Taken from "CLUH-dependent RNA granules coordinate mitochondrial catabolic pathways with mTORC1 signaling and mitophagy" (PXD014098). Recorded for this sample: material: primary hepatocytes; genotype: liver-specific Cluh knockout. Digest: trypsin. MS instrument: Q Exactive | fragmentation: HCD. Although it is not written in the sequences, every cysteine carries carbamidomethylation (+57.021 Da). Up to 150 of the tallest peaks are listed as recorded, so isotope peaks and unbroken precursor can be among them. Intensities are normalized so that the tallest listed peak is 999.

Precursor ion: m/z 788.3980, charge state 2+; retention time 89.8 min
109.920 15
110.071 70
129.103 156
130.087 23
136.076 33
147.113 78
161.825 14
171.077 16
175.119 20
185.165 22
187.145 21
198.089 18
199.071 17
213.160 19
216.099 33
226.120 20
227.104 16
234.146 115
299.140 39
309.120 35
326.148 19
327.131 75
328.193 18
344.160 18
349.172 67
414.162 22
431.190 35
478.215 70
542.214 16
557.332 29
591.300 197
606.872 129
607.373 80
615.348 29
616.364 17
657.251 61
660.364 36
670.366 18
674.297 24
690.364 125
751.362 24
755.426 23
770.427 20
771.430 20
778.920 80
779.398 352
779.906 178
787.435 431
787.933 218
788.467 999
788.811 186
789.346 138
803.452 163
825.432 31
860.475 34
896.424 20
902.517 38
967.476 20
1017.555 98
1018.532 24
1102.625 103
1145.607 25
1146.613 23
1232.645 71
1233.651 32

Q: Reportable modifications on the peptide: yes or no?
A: The answer is no.

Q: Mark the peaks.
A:
  147.113 y1
  234.146 y2
  349.172 y3
  478.215 y4
  591.300 y5
  690.364 y6
  803.452 y7
  902.517 y8
  1017.555 y9
  1145.607 y10
  1232.645 y11
  216.099 b2
  344.160 b3
  431.190 b4
  129.103 y1-H2O
  130.087 y1-NH3
  198.089 b2-H2O
  199.071 b2-NH3
  326.148 b3-H2O
  327.131 b3-NH3
  414.162 b4-NH3
  542.214 b5-NH3
  657.251 b6-NH3
  967.476 b9-H2O
  779.398 precursor-H2O++
  185.165 internal VL-CO
  213.160 internal VL
  779.906 precursor-H2O++ 13C
  1146.613 y10 13C
  1233.651 y11 13C

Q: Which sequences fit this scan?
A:
  QSQSQDVLVLEDSK (99%)

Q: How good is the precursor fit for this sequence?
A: The mass error is +1.7 ppm, as the calculated m/z is 788.3967.